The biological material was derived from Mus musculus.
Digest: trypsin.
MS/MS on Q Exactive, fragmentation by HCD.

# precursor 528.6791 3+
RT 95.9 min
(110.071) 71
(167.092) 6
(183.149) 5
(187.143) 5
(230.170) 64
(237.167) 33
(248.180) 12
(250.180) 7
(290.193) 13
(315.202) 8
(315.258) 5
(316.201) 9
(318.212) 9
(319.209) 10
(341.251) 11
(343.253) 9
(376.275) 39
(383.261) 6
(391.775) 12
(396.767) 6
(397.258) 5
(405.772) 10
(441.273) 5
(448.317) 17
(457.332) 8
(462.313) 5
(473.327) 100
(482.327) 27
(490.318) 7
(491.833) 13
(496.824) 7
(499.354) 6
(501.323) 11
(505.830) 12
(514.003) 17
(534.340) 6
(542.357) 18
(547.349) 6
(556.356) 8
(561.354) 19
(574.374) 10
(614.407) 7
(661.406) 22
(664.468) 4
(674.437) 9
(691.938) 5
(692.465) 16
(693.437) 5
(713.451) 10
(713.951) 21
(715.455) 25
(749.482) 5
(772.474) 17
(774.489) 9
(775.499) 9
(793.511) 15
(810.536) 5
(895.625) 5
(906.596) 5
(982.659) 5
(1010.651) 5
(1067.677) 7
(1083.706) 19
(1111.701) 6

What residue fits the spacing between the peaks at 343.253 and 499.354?
With a residue mass of 156.101, arginine (R) matches the gap of 156.101.

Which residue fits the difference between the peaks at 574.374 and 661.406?
It works out to 87.032, which fits serine (S) (residue mass 87.032).

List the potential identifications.
  (tmt)-LRPLTLSTPK(tmt) (strong)

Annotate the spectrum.
230.170 = cleaved tag, 237.167 = y2++, 250.180 = b2++, 290.193 = b3-NH3++, 315.258 = a1, 343.253 = b1, 376.275 = y1, 396.767 = b5-H2O++, 397.258 = b5-NH3++, 405.772 = b5++, 462.313 = b6++, 473.327 = y2, 482.327 = b2-NH3, 496.824 = b7-H2O++, 499.354 = b2, 505.830 = b7++, 534.340 = y8-H2O++, 547.349 = b8-H2O++, 556.356 = b8++, 574.374 = y3, 661.406 = y4, 692.465 = b4-NH3, 774.489 = y5, 793.511 = b5-NH3, 810.536 = b5, 906.596 = b6-NH3, 982.659 = a7, 1010.651 = b7, 1083.706 = a8, 1111.701 = b8

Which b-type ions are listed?
b1, b2, b5, b6, b7 and b8.

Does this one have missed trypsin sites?
None.